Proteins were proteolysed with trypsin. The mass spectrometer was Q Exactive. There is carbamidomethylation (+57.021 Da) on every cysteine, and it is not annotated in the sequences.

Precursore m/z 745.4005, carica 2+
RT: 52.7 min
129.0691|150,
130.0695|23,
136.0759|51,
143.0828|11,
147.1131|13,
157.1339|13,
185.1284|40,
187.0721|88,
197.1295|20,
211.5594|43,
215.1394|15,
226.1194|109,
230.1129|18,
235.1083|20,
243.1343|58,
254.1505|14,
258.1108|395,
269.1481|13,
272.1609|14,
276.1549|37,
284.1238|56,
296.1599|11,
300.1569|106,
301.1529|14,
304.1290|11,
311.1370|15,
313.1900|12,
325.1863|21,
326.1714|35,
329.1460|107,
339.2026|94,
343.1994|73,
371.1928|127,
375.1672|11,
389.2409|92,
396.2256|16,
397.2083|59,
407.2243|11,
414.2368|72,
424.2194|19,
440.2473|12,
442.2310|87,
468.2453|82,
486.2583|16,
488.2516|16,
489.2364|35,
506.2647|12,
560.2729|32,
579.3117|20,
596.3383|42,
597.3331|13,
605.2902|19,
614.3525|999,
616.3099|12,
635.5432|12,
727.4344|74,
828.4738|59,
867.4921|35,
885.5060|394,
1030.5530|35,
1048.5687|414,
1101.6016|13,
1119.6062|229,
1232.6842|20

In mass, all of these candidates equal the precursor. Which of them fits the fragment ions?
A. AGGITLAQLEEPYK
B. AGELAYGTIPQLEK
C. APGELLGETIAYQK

Best fit: B
Matched b and y ions by option: 2 for A, 14 for B and 3 for C.

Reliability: very strong, 99%
Matched peaks:
614.35 y5
1048.57 y9
258.11 b3
885.51 y8
1119.61 y10
371.19 b4
226.12 int. PQ
300.16 int. GEL
339.20 int. IPQ
389.24 y3
187.07 int. GE
442.23 b5
468.25 int. PQLE
727.43 y6
343.20 a4
414.24 a5
828.47 y7
243.13 int. EL
136.08 Imm-Y
596.34 y5-H2O
185.13 int. LA
276.15 y2
1030.55 y9-H2O
867.49 y8-H2O
1232.68 y11
235.11 int. AY
197.13 int. TI-H2O
424.22 b5-H2O
605.29 b6
230.11 a3
215.14 int. TI
254.15 int. GTI-H2O
272.16 int. GTI
597.33 y5-NH3
157.13 int. LA-CO
1101.60 y10-H2O
147.11 y1